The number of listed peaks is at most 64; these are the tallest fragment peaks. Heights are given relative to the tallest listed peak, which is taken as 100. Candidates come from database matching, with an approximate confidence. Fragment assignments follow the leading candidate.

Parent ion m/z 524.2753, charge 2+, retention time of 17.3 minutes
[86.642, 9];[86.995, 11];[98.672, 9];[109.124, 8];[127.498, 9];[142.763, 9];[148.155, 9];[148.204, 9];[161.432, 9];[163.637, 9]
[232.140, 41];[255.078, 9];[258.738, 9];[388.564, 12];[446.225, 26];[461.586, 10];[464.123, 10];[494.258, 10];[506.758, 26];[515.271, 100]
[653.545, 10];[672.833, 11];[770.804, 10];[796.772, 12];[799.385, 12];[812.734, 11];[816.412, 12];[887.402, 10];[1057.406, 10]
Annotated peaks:
y2 +GR	232.140
b6	816.412
b6-NH3	799.385
precursor-H2O^2	515.271
Hits:
1. YRRPQDGR: 60%
2. none of these: 40%
Precursor neutral mass: 1046.536 Da

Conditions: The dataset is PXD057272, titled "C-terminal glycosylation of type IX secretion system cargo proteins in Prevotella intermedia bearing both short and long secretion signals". Taxon: Prevotella intermedia ATCC 25611 = DSM 20706. Recorded for this sample: strain: ATCC 25611; medium: brain-heart infusion and tryptic soy broth with hemin, vitamin K and cysteine; time: 24 h growth. The digestion used trypsin. Instrument used: Orbitrap Fusion Lumos.